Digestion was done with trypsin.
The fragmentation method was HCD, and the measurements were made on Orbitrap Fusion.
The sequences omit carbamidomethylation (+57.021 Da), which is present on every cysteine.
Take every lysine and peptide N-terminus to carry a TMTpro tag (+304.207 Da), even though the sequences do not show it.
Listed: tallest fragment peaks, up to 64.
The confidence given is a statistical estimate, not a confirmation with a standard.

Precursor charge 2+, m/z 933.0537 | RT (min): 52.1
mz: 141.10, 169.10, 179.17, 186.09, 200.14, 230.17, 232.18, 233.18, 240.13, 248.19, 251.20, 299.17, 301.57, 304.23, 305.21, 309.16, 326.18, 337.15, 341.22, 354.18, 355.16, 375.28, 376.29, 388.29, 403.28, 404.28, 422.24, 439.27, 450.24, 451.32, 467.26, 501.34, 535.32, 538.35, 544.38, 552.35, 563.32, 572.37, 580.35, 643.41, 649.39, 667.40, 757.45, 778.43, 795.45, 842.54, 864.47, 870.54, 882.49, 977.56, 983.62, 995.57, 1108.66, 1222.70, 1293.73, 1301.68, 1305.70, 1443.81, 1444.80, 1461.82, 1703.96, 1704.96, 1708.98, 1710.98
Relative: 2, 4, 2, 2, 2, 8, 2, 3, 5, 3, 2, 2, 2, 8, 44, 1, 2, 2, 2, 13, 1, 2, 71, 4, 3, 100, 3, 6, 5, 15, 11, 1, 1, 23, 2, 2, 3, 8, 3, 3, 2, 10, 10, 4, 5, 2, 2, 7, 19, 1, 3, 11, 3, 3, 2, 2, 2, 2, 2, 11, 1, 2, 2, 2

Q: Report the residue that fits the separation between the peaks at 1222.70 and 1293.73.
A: The gap equals 71.03 and corresponds to alanine (A), which has a residue mass of 71.04.

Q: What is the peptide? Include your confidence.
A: VPAANILSQESK - 0.99

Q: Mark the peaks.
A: int(PA-CO) at 141.10; int(PA) at 169.10; int(AN) at 186.09; int(PAA) at 240.13; int(ANI) at 299.17; intact tag at 305.21; int(NIL) at 341.22; int(PAAN) at 354.18; a(1) at 376.29; b(1) at 404.28; y(1) at 451.32; int(PAANI) at 467.26; b(2) at 501.34; y(2) at 538.35; a(3) at 544.38; b(3) at 572.37; int(PAANIL) at 580.35; b(4) at 643.41; y(3)-H2O at 649.39; y(3) at 667.40; b(5) at 757.45; y(4)-NH3 at 778.43; y(4) at 795.45; a(6) at 842.54; y(5)-H2O at 864.47; b(6) at 870.54; y(5) at 882.49; y(6)-H2O at 977.56; b(7) at 983.62; y(6) at 995.57; y(7) at 1108.66; y(8) at 1222.70; y(9) at 1293.73; y(11)-H2O at 1443.81; y(11)-NH3 at 1444.80; y(11) at 1461.82

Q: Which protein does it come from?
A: Isovaleryl-CoA dehydrogenase, mitochondrial (Ivd, P12007), residues 261 to 272.